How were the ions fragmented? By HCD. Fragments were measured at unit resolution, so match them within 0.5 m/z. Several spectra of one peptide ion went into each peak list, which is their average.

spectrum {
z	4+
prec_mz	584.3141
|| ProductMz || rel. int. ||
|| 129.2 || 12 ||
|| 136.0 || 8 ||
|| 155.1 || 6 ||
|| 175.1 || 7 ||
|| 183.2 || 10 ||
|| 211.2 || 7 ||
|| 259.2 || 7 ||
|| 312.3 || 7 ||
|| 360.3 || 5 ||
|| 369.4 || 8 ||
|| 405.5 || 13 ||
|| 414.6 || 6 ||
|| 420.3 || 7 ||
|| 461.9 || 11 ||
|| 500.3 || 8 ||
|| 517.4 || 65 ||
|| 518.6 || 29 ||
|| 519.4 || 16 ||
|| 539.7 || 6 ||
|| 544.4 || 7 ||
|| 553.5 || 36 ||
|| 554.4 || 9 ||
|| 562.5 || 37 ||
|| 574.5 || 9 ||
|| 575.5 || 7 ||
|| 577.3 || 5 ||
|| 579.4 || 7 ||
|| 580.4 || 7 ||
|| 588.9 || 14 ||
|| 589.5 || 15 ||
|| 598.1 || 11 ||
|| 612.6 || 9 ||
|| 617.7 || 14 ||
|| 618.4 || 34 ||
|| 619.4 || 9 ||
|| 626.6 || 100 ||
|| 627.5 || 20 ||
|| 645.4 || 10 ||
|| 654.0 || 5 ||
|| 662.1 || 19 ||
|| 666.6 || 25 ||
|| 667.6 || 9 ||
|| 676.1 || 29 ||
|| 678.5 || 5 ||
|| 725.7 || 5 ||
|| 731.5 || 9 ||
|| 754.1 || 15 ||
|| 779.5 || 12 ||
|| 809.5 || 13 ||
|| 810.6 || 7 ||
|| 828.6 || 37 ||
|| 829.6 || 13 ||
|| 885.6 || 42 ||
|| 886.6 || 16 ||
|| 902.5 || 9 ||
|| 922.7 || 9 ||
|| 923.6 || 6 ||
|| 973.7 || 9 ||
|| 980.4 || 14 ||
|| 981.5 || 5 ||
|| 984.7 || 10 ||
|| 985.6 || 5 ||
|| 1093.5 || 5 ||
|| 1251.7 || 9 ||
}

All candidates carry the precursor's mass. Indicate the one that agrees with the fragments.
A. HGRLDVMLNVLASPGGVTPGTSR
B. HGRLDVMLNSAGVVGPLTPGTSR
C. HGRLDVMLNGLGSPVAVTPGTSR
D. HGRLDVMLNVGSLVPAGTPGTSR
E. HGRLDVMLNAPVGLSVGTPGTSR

B. The b and y ion matches total 15 for A, 25 for B, 18 for C, 15 for D and 16 for E.

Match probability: 0.99
Peaks accounted for: 175.1 y1+; 420.3 y4+; 517.4 y5+; 259.2 y5++; 618.4 y6+; 731.5 y7+; 828.6 y8+; 885.6 y9+; 984.7 y10+; 579.4 b5+; 678.5 b6+; 809.5 b7+; 405.5 b7++; 922.7 b8+; 461.9 b8++; 562.5 b10++; 598.1 b11++; 1251.7 b12+; 626.6 b12++; 676.1 b13++; 725.7 b14++; 754.1 b15++; 500.3 y5-NH3+; 553.5 b10-H2O++; 588.9 b11-H2O++; 518.6 y5+ isotope; 619.4 y6+ isotope; 829.6 y8+ isotope; 886.6 y9+ isotope; 923.6 b8+ isotope; 985.6 y10+ isotope